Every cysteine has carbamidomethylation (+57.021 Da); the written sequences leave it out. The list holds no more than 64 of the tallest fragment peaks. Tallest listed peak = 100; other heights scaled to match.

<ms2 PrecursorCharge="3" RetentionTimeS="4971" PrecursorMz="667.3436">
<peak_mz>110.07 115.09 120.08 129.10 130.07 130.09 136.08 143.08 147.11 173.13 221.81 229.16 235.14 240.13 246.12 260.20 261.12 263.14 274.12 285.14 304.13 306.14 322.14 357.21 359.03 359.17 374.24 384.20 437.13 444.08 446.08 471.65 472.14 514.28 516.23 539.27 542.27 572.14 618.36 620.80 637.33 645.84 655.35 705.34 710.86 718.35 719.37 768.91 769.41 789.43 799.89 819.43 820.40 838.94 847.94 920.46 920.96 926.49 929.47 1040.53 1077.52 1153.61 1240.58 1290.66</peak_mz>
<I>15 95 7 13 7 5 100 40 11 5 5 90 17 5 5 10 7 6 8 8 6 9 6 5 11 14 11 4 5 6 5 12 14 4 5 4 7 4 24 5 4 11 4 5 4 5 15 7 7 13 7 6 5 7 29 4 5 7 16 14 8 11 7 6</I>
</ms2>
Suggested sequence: [+43.0058]-VYGTVFHINHGNPFNLK (0.99)
Chemical formula: C93H134N26O24 | Theoretical neutral mass: 1999.0064 Da | Mass error: +1.3 ppm | Bond coverage: 14 of 16 | Protein match: Glycine N-acyltransferase (GLYAT, Q6IB77) | Residues: 28-44 | Species: Homo sapiens | Order not shown by the fragments: G11-N12, P13-F14
Assignments: imm Y = 136.08; a1 = 115.09; b1 = 143.08; y15++ = 847.94; y5 = 618.36; y16++ = 929.47; imm H = 110.07; y12++ = 719.37; y9 = 1040.53; int. NPF = 359.17; y1-H2O = 129.10; y7 = 789.43; y11++ = 645.84; y10 = 1153.61; y3 = 374.24; y1 = 147.11; y2 = 260.20; b2 = 306.14; int. FH = 285.14; imm F = 120.08; y13++ 13C = 769.41; y8 = 926.49; y13++ = 768.91; y15-H2O++ = 838.94; y11 = 1290.66; int. YGT = 322.14; int. YGT-H2O = 304.13; y14++ = 819.43; y16-NH3++ = 920.96; y3-NH3 = 357.21; y1-NH3 = 130.09; y11-NH3++ = 637.33; y16-H2O++ = 920.46; y12-NH3++ = 710.86; int. VFH = 384.20

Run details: The sample was prepared from Homo sapiens. Conditions of this sample: material: liver tissue; method: LC-MS/MS, Q Exactive HF. The protease here was trypsin. Peptide fragmentation: HCD.